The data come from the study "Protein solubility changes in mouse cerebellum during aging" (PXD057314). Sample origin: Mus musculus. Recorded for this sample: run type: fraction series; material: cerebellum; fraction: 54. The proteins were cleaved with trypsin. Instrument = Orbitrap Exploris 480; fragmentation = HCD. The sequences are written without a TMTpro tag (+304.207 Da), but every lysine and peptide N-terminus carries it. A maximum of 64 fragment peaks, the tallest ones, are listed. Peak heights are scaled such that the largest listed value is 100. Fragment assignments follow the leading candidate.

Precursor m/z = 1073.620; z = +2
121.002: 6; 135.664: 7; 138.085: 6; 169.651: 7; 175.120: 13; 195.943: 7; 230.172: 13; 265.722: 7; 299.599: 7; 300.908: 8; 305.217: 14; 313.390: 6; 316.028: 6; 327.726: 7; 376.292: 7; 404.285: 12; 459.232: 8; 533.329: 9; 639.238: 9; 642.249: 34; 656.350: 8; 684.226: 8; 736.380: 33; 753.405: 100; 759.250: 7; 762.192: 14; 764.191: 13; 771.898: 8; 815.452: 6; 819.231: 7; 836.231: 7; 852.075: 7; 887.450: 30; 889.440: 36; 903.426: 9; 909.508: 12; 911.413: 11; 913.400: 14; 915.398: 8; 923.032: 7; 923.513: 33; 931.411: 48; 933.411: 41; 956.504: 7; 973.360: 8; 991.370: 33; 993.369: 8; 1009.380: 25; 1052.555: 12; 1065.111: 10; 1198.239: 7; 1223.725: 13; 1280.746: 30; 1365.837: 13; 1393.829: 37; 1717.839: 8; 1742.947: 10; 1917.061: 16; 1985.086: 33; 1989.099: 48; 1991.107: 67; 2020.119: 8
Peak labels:
- 175.120: y_1
- 305.217: tag ion
- 376.292: a_1
- 404.285: b_1
- 533.329: b_2
- 656.350: y_5
- 736.380: y_6-NH3
- 753.405: y_6
- 923.513: y_8
- 1052.555: y_9
- 1065.111: parent-NH3^2
- 1223.725: b_5
- 1280.746: b_6
- 1365.837: a_7
- 1393.829: b_7
- 1742.947: y_12
Top candidate: VEEKEGIPPQQQR, probability 0.99
Mods: only the fixed ones | Theoretical neutral mass: 2145.2039 Da | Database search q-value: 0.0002 | Protein's organism: Mus musculus | Measured neutral mass: 2145.225 Da